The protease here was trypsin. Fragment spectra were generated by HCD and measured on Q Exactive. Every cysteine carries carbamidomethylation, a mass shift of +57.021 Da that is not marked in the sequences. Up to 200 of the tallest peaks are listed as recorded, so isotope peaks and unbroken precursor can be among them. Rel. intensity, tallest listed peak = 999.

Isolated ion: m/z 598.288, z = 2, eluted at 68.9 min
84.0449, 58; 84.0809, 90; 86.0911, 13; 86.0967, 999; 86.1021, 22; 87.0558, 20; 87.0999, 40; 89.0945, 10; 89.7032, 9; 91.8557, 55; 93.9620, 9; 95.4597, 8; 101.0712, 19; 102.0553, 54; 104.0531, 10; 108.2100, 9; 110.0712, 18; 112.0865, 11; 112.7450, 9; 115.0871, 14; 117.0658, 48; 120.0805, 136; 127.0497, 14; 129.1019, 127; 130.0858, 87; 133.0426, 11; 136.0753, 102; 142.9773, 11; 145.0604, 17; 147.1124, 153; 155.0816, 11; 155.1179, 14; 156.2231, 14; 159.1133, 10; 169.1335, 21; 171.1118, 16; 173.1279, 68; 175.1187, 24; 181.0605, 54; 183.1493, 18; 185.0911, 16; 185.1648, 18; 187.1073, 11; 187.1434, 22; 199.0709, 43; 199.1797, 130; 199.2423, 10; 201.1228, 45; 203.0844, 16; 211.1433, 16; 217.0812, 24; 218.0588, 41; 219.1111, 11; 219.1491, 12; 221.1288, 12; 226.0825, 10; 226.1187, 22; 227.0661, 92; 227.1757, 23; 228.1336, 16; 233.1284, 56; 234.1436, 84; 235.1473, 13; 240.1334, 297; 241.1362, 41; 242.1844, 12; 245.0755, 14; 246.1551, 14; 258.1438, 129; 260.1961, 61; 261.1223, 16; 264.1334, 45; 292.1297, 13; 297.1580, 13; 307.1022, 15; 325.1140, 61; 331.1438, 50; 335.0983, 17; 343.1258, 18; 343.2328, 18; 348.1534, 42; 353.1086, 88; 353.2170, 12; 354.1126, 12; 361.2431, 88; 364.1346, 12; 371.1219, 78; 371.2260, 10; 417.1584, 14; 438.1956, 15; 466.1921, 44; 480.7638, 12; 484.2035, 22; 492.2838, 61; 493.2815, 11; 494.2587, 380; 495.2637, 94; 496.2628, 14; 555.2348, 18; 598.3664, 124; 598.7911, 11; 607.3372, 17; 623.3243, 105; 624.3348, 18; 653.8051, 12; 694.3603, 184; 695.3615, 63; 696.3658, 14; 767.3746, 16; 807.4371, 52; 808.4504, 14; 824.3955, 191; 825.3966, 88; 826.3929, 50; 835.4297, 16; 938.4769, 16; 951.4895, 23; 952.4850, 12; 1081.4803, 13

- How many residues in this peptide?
  Residues: 11.

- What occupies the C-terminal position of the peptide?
  K, that is, lysine.

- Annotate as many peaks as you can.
  - y1+, 147.11
- y2+, 260.20
- y3+, 361.24
- y4+, 492.28
- y5+, 623.32
- y6+, 694.36
- y7+, 807.44
- y9+, 951.49
- b2+, 245.08
- y1-H2O+, 129.10
- y1-NH3+, 130.09
- y2-H2O+, 242.18
- y3-H2O+, 343.23
- b2-H2O+, 227.07
- b4-H2O+, 371.12
- b5-H2O+, 484.20
- b6-H2O+, 555.23
- a1+, 102.06
- a2+, 217.08
- GSL-H2O internal, 240.13
- GSL internal, 258.14
- MMT internal, 364.13
- imm(E-H2O), 84.04
- imm(K-NH3), 84.08
- imm(L/I), 86.10
- imm(M), 104.05
- imm(L/I) isotope, 87.10
- GSL-H2O internal isotope, 241.14
- y6+ isotope, 695.36
- y6+ 2nd isotope, 696.37
- y9+ isotope, 952.49

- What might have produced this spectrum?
  EDGSLAMMTLK
Chance of being right: 99%

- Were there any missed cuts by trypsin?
  No, none.